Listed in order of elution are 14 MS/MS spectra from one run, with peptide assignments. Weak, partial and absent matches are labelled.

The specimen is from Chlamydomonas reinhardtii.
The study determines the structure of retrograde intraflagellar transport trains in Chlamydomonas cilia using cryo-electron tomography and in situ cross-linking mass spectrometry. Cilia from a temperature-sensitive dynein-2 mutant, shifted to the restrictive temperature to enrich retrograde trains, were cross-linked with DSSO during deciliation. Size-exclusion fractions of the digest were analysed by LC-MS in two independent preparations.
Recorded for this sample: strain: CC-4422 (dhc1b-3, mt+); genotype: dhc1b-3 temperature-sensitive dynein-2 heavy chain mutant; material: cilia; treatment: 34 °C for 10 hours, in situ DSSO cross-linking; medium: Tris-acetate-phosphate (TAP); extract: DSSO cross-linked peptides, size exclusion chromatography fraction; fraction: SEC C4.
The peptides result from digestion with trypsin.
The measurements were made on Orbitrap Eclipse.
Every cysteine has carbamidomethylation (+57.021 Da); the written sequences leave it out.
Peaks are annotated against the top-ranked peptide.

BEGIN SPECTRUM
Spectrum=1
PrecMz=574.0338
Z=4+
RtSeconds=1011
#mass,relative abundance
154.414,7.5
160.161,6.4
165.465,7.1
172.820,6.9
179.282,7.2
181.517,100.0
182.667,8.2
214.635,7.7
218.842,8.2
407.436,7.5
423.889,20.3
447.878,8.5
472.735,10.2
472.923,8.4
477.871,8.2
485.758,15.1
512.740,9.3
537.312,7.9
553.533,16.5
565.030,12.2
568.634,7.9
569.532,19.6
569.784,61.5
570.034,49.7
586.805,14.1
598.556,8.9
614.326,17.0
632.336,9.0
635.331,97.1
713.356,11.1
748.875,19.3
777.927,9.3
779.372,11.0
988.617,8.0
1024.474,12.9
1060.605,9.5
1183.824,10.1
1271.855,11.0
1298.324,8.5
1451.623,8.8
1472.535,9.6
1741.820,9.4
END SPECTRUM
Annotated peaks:
mz,ion
485.758,y9²⁺
586.805,y11²⁺ +TT
635.331,y12²⁺ +P
423.889,y12³⁺
632.336,b6
779.372,b7 +M(ox)
1024.474,b10 +SGT
512.740,b10²⁺
748.875,y15-H2O²⁺
614.326,b6-H2O
569.532,p-H2O⁴⁺
569.784,p-NH3⁴⁺
570.034,p-NH3⁴⁺+i
First choice: RLSSTSM(ox)SGTPTTPARPTSGER
Confidence: 60%
Competing matches: none close

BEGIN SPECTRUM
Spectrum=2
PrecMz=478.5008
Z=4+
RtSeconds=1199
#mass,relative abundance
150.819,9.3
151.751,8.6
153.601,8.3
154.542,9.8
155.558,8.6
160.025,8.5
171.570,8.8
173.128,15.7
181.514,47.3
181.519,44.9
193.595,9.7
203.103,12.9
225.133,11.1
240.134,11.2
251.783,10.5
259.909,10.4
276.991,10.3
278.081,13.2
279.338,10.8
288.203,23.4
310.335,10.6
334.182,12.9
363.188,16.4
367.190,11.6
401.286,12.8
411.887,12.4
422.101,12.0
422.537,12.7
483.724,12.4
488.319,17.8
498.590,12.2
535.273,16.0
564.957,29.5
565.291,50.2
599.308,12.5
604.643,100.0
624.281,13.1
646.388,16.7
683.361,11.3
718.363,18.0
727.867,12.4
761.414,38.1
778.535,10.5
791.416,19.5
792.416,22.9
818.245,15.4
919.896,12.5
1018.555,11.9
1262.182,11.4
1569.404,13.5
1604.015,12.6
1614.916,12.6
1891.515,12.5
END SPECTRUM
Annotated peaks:
mz,ion
288.203,y2 +IR
401.286,y3 +L
488.319,y4 +S
646.388,y6 +AS
761.414,y7 +D
1018.555,y9 +EK
791.416,y14²⁺
604.643,y16³⁺ +TE
422.537,b11³⁺
718.363,y13-H2O²⁺
173.128,a2
First choice: VTEKGNYTEKDASSLIR
Confidence: 99%
Competing matches: none close
Modifications: none; Theoretical neutral mass: 1909.9745 Da; Order taken from the database: T2-E3, K4-T8, E9-K10, A12-S13, I16-R17

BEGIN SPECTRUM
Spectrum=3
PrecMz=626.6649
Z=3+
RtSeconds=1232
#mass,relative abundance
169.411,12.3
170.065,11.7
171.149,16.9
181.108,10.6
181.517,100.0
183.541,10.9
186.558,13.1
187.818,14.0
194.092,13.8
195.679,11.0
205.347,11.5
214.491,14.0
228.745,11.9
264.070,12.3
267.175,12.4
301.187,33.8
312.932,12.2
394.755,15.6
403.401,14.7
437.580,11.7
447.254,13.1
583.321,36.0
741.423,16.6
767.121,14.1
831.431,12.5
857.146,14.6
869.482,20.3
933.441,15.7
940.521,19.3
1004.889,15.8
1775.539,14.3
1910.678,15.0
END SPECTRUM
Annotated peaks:
mz,ion
301.187,y3 +PGK
741.423,y8
869.482,y9 +Q
940.521,y10 +A
583.321,y12²⁺ +PQ
171.149,a2
First choice: VVNGSAGQPQAQGQLAAPGK
Confidence: 90%
Competing matches: none close
Modifications: none; Theoretical neutral mass: 1876.9755 Da; Order taken from the database: V1-Q8, P9-Q10, G13-A17, P18-K20

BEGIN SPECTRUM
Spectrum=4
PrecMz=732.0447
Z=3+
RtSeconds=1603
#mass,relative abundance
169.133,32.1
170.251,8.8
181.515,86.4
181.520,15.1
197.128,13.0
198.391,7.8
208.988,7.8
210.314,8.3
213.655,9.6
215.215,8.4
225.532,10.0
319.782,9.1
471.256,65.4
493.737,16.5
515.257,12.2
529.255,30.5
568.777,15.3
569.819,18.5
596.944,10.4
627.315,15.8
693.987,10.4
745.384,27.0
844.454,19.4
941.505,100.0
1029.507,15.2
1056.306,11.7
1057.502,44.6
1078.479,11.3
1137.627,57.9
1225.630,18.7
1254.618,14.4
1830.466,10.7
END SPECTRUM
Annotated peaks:
mz,ion
745.384,y6
844.454,y7 +V
941.505,y8 +P
471.256,y8²⁺
1137.627,y10 +PV
493.737,b10²⁺
1057.502,b11 +A
529.255,b11²⁺
627.315,b13²⁺ +PV
568.777,b12-H2O²⁺
1029.507,a11
169.133,int. PV-CO
197.128,int. PV
First choice: TRAGSQQEAGAPVPVAEEQLR
Confidence: 90%
Competing matches: none close
Modifications: none; Theoretical neutral mass: 2193.1138 Da; Order taken from the database: T1-G10, P12-V13, A16-R21

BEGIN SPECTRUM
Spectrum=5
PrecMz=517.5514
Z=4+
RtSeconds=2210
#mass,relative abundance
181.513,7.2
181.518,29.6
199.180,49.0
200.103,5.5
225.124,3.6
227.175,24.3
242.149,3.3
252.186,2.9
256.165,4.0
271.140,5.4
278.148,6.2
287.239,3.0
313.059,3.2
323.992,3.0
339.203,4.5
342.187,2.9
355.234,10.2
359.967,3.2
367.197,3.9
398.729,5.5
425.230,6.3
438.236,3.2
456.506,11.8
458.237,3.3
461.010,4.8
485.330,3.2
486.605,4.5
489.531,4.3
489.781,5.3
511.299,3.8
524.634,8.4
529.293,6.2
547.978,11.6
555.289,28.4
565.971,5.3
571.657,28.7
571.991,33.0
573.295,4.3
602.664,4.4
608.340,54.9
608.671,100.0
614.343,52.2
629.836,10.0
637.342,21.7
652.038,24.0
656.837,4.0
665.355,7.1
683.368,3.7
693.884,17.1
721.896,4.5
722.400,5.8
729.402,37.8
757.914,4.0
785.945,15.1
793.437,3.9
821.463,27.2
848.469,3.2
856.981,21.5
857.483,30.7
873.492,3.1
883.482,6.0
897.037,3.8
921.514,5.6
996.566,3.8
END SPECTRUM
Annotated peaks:
mz,ion
511.299,y8²⁺
637.342,y10²⁺ +HD
425.230,y10³⁺
693.884,y11²⁺ +L
729.402,y12²⁺ +A
486.605,y12³⁺
785.945,y13²⁺ +L
821.463,y14²⁺ +A
547.978,y14³⁺
856.981,y15²⁺ +A
571.657,y15³⁺
614.343,y16³⁺ +Q
461.010,y16⁴⁺
652.038,y17³⁺ +L
227.175,b2 +IL
355.234,b3 +Q
848.469,y7-NH3
199.180,a2
200.103,int. QA
242.149,int. LQ
256.165,int. AAL
271.140,int. QAA
571.991,y15³⁺+i
857.483,y15²⁺+i
First choice: ILQAALALHDRVSQTFRK
Confidence: 99%
Competing matches: none close
Modifications: none; Theoretical neutral mass: 2066.1749 Da; Order taken from the database: H9-D10, R11-K18
Another precursor seems to contribute: VRPLGCLSLPPGER (3+, m/z 517.62): y4 458.237, y5 555.289, b6 683.368, b8 883.482, b9 996.566

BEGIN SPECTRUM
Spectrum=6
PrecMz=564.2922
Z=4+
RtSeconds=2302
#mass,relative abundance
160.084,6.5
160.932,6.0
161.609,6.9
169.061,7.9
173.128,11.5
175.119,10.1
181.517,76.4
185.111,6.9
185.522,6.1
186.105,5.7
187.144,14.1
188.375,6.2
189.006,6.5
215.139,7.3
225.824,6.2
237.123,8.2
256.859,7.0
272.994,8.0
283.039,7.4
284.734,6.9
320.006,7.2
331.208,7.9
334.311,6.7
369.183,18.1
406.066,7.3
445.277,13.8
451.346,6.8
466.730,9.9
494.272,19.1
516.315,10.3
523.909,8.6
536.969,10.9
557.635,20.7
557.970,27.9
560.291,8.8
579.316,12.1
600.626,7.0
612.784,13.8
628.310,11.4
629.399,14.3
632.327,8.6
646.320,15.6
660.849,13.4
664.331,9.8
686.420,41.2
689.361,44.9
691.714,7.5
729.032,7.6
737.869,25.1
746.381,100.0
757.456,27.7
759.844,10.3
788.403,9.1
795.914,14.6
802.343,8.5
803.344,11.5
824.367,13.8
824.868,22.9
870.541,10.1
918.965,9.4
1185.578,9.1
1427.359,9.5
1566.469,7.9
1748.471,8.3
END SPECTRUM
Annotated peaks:
mz,ion
445.277,y4
629.399,y6 +AL
579.316,y10²⁺
660.849,y11²⁺ +Y
689.361,y12²⁺ +G
746.381,y13²⁺ +N
795.914,y14²⁺ +V
664.331,b6
737.869,y13-NH3²⁺
918.965,y16-H2O²⁺
169.061,b2-NH3
646.320,b6-H2O
First choice: GQTLTYVNGYQREDALAQVK
Confidence: 90%
Competing matches: none close
Modifications: none; Theoretical neutral mass: 2253.1390 Da; Order taken from the database: G1-Y6, Q11-D14, A15-L16, A17-K20

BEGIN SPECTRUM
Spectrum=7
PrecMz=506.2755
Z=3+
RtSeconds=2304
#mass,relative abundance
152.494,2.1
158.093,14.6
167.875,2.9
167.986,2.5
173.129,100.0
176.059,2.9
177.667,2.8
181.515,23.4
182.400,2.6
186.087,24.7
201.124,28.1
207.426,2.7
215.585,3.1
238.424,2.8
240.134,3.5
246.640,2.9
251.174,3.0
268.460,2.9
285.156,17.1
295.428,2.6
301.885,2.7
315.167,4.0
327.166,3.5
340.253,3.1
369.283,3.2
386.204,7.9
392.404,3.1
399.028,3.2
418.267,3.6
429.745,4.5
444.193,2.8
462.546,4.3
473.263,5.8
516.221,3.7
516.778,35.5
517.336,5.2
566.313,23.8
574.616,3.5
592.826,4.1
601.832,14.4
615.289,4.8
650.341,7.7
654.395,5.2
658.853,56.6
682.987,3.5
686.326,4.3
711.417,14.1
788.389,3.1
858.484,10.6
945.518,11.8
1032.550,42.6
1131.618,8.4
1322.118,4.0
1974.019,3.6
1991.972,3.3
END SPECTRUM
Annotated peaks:
mz,ion
418.267,y4
517.336,y5 +V
654.395,y6 +H
711.417,y7 +G
858.484,y8 +F
429.745,y8²⁺
945.518,y9 +S
473.263,y9²⁺
1032.550,y10 +S
516.778,y10²⁺
1131.618,y11 +V
566.313,y11²⁺
601.832,y12²⁺ +A
658.853,y13²⁺ +N
201.124,b2 +SL
315.167,b3 +N
386.204,b4 +A
592.826,y12-H2O²⁺
650.341,y13-NH3²⁺
788.389,b8-H2O
173.129,a2
158.093,int. NA-CO
186.087,int. NA
285.156,int. NAV
First choice: SLNAVSSFGHVASLK
Confidence: 99%
Competing matches: none close
Modifications: none; Theoretical neutral mass: 1515.8045 Da; Order taken from the database: S1-L2, A12-K15

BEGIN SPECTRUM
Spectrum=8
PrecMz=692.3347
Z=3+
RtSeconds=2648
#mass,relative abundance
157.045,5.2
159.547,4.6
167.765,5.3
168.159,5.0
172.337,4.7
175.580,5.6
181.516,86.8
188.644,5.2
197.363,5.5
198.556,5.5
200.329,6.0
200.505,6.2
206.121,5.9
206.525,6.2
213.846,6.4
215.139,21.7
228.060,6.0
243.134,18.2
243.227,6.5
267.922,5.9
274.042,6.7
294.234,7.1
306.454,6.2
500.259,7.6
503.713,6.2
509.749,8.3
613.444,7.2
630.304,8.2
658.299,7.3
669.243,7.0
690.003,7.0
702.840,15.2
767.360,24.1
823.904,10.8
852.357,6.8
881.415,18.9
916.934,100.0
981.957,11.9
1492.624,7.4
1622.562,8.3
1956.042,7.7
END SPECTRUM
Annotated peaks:
mz,ion
509.749,y8²⁺
702.840,y12²⁺
767.360,y13²⁺ +E
823.904,y14²⁺ +L
881.415,y15²⁺ +D
916.934,y16²⁺ +A
243.134,b2 +LE
215.139,a2
First choice: LEADLEAVTDERDDLSQR
Confidence: 90%
Competing matches: none close
Modifications: none; Theoretical neutral mass: 2073.9815 Da; Order taken from the database: L1-E2, A7-D10, E11-R18

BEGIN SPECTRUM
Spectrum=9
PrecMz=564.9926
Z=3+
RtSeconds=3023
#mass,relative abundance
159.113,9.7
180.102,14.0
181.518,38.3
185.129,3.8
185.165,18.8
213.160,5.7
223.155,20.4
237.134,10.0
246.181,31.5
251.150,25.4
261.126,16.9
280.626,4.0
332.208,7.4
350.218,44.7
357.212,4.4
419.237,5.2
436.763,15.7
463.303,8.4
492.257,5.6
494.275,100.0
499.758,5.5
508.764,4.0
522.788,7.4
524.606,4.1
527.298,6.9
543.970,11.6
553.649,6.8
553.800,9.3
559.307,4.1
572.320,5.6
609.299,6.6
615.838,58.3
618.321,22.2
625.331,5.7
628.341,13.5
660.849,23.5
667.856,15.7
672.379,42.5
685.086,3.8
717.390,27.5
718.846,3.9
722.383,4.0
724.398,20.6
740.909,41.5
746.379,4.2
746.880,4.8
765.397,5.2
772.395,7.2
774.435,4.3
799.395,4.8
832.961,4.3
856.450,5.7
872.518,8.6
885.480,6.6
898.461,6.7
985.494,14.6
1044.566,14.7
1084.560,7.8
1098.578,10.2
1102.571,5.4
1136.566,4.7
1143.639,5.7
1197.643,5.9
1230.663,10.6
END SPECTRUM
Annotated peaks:
mz,ion
246.181,y2 +VK
872.518,y7
436.763,y7²⁺
494.275,y8²⁺ +D
1044.566,y9 +G
522.788,y9²⁺
1143.639,y10 +V
572.320,y10²⁺
1230.663,y11 +S
615.838,y11²⁺
672.379,y12²⁺ +I
740.909,y13²⁺ +H
527.298,y14³⁺ +V
213.160,b2 +LV
350.218,b3 +H
463.303,b4 +I
724.398,b13²⁺
357.212,y3-H2O
628.341,y5-H2O
332.208,b3-H2O
185.165,a2
223.155,int. HI-CO
237.134,int. VH
251.150,int. HI
First choice: LVHISVGDILRDEVK
Confidence: 99%
Competing matches: none close
Modifications: none; Theoretical neutral mass: 1691.9570 Da; Order taken from the database: I9-E13, V14-K15

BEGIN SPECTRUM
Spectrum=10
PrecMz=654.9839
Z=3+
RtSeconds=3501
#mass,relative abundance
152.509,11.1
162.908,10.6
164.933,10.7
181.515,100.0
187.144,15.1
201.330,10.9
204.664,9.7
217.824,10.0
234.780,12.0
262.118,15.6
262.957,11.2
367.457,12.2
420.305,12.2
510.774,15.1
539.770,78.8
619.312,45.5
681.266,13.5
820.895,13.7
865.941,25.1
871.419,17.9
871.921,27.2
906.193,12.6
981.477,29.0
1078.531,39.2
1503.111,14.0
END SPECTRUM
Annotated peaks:
mz,ion
981.477,y9
1078.531,y10 +P
539.770,y10²⁺
262.118,b2 +FN
First choice: FNFEFTVPPGYPHDAPK
Confidence: 60%
Competing matches: none close

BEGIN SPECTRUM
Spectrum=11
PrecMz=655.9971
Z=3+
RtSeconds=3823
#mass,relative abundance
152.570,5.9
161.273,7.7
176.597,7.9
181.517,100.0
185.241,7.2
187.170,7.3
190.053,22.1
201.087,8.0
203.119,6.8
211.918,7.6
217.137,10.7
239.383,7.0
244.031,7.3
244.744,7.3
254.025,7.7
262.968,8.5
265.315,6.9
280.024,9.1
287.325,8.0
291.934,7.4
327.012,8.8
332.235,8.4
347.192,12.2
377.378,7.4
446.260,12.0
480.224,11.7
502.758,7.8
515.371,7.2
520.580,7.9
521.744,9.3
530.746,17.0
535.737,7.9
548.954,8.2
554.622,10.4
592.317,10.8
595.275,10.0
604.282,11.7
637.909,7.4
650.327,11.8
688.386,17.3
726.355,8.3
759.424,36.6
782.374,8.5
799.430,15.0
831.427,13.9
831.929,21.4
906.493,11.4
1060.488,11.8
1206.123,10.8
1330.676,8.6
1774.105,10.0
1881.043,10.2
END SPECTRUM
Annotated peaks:
mz,ion
347.192,y3 +AEK
446.260,y4 +V
688.386,y6 +EL
759.424,y7 +A
906.493,y8 +F
480.224,b7²⁺
1060.488,b8 +T
530.746,b8²⁺
604.282,b9²⁺ +F
521.744,b8-H2O²⁺
595.275,b9-H2O²⁺
217.137,a2
First choice: MLRWEQDTFAELVAEK
Confidence: 90%
Competing matches: none close
Modifications: none; Theoretical neutral mass: 1964.9666 Da; Order taken from the database: M1-D7, E11-L12, A14-K16

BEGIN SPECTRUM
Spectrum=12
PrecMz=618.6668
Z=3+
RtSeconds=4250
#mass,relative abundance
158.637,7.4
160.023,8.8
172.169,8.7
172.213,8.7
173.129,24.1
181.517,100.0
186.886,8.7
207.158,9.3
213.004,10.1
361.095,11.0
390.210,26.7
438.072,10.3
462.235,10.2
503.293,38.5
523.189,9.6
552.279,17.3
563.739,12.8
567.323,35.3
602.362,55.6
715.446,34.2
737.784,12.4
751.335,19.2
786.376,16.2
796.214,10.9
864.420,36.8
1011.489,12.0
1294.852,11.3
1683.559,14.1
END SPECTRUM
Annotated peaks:
mz,ion
390.210,y3 +SQR
503.293,y4 +L
602.362,y5 +V
715.446,y6 +L
751.335,b7
864.420,b8 +I
1011.489,b9 +F
First choice: EHIQAGDIFQLVLSQR
Confidence: 90%
Competing matches: none close
Modifications: none; Theoretical neutral mass: 1852.9795 Da; Order taken from the database: E1-D7, S14-R16

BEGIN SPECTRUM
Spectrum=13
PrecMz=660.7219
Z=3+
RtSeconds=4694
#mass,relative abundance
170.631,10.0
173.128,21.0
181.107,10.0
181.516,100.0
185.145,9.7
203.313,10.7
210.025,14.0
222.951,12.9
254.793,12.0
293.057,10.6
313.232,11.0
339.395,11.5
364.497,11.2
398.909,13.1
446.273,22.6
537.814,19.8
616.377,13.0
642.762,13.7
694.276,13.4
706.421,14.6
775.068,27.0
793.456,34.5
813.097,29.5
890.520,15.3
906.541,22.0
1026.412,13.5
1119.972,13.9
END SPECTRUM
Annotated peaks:
mz,ion
446.273,y4
706.421,y6 +FL
793.456,y7 +S
906.541,y8 +L
890.520,y15²⁺
537.814,b9²⁺
173.128,a2
First choice: SLFEKDKLLLSFLLASR
Confidence: 90%
Competing matches: none close
Modifications: none; Theoretical neutral mass: 1979.1455 Da; Order taken from the database: S1-L2, F3-L9, F12-L13, L14-R17

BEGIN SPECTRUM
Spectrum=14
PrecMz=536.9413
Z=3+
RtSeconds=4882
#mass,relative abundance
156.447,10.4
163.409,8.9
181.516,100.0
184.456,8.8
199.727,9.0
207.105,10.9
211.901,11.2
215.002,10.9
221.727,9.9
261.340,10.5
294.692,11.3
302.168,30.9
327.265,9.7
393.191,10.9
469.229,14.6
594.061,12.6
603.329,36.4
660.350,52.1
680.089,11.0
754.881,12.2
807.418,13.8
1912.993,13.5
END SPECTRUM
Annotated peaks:
mz,ion
393.191,y3 +SMR
603.329,y5 +PL
302.168,y5²⁺
660.350,y6 +G
807.418,y7 +F
469.229,int. PEEL
First choice: FSVPEELFGPLSMR
Confidence: 90%
Competing matches: none close
Modifications: none; Theoretical neutral mass: 1607.8018 Da; Order taken from the database: F1-L7, P10-L11, S12-R14